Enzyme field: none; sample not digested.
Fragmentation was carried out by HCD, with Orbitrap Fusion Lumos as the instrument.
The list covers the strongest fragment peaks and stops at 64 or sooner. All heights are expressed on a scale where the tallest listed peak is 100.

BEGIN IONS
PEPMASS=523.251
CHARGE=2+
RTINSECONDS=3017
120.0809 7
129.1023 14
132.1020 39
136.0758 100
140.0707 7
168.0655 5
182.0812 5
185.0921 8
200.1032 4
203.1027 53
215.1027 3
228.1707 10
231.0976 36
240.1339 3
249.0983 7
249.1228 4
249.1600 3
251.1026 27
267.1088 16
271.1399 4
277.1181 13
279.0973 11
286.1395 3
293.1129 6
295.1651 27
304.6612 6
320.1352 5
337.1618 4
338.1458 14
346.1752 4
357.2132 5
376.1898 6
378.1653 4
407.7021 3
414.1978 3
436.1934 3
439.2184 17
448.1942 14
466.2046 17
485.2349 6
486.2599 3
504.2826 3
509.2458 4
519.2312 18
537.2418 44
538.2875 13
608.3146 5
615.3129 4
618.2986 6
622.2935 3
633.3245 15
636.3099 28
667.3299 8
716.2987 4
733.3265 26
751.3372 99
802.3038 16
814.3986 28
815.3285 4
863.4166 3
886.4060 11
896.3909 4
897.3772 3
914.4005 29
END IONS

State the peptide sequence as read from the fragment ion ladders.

Taking the precursor at m/z 523.251 with its charge of 2+, we get a neutral mass of 1044.487 Da.

The b ions, taken from the N-terminus, build up from a proton (1.007):
b2 267.1088: +266.1015 = maybe E + H; order not shown
b3 338.1458: +71.0370 = A
b4 466.2046: +128.0588 = Q
b5 537.2418: +71.0372 = A
b6 636.3099: +99.0681 = V
b7 751.3372: +115.0273 = D
b8 914.4005: +163.0633 = Y
From the final b ion to the whole peptide (MH+ minus water): 113.08 = L/I

Reading, N- to C-terminus: [266.1015]AQAVDYL (unresolved stretches are given as masses). Mass does not tell L from I, so L stands for either.

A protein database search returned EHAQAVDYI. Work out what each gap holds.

Gap 266.1015 -> EH (266.102)
Peptide mass: 1044.488 Da (calculated).

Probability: 0.99
Annotation:
- y1, 132.10
- imm(Y), 136.08
- int. AQ, 200.10
- int. VD, 215.10
- b2-H2O, 249.10
- int. DY-CO, 251.10
- b2, 267.11
- int. AQA, 271.14
- int. DY, 279.10
- int. AVD, 286.14
- y2, 295.17
- b3-H2O, 320.14
- int. HAQ, 337.16
- b3, 338.15
- int. VDY, 378.17
- int. QAVD, 414.20
- b4-H2O, 448.19
- b4, 466.20
- a5, 509.25
- b5-H2O, 519.23
- b5, 537.24
- a6, 608.31
- b6-H2O, 618.30
- b6, 636.31
- b7-H2O, 733.33
- b7, 751.34
- a8, 886.41
- b8-H2O, 896.39
- b8-NH3, 897.38
- b8, 914.40